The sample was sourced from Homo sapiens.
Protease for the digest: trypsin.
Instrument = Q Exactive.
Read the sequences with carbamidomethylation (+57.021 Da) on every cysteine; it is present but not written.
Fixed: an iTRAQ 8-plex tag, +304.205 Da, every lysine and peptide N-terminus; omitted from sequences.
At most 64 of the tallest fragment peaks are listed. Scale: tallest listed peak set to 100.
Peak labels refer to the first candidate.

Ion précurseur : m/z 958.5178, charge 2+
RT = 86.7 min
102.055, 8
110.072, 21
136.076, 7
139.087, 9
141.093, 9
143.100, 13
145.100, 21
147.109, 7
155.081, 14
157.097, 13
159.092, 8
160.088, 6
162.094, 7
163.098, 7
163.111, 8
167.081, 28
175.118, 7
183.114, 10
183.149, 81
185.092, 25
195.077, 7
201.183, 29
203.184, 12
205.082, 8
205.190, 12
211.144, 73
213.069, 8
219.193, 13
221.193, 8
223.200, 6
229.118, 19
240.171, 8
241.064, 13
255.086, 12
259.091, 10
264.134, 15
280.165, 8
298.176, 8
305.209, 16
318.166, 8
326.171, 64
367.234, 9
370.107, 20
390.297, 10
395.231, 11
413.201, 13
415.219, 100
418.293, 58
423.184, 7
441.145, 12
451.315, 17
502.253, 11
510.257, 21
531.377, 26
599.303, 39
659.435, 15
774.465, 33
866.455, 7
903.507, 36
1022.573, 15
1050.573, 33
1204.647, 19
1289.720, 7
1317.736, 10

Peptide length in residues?
The peptide is 15 residues long.

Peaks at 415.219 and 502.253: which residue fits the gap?
Gap 87.034: serine (S), residue mass 87.032.

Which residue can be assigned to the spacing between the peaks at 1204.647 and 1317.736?
For a gap of 113.089, the match is leucine or isoleucine (L/I), with residue mass 113.084.

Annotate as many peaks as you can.
205.082 = y2, 318.166 = y3, 415.219 = y4, 502.253 = y5, 599.303 = y6, 866.455 = y9, 418.293 = b1, 531.377 = b2, 659.435 = b3, 774.465 = b4, 903.507 = b5, 1050.573 = b6, 1204.647 = b8, 1317.736 = b9, 390.297 = a1, 280.165 = IPS-H2O internal, 298.176 = IPS internal, 326.171 = PLD internal, 395.231 = IPSP internal, 413.201 = SPLD internal, 510.257 = PSPLD internal, 102.055 = Imm-E

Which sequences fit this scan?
{"LLQDEFPGIPSPLDA": 0.99}